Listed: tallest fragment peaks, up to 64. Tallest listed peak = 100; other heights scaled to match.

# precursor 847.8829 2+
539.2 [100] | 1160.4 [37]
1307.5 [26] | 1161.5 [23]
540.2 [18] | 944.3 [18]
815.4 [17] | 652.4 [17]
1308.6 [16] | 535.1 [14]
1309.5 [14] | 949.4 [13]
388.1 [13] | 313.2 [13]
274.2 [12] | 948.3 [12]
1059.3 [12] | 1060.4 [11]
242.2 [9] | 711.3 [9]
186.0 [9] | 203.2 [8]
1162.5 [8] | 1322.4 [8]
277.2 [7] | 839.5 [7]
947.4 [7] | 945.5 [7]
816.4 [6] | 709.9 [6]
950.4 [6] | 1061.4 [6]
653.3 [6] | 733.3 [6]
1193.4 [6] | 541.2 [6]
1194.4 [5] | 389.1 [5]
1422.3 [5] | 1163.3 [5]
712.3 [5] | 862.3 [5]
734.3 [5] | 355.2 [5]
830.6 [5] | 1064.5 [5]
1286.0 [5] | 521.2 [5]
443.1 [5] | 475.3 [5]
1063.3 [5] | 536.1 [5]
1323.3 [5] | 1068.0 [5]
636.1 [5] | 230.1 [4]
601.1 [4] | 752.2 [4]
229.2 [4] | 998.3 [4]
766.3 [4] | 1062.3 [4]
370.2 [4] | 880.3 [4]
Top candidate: DSGQFTDEYLPEQR(+10) - confident, 99%
Molecular formula: C66[13C]6H105N15[15N]4O28
Intensity explained: 60%
Cleavages seen: 9 of 13
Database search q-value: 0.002
Observed mass: 1693.751 Da
Peak labels: 203.2 = b2; 242.2 = b3-H2O; 313.2 = y2; 370.2 = b4-H2O; 388.1 = b4; 535.1 = b5; 536.1 = b5+i; 539.2 = y4; 540.2 = y4+i; 636.1 = b6; 652.4 = y5; 653.3 = y5+i; 733.3 = b7-H2O; 815.4 = y6; 816.4 = y6+i; 862.3 = b8-H2O; 880.3 = b8; 944.3 = y7; 945.5 = y7+i; 1059.3 = y8; 1160.4 = y9; 1161.5 = y9+i; 1307.5 = y10; 1308.6 = y10+i

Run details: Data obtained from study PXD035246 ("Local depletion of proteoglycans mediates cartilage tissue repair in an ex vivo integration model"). Source organism: Sus scrofa domesticus. Sample details: material: articular cartilage explant; medium: SILAC DMEM with 10% dialyzed FBS, heavy arginine and lysine. enzyme=trypsin. Note that the data were acquired on Orbitrap Fusion Lumos with HCD fragmentation. Fragment tolerance: 0.5 m/z.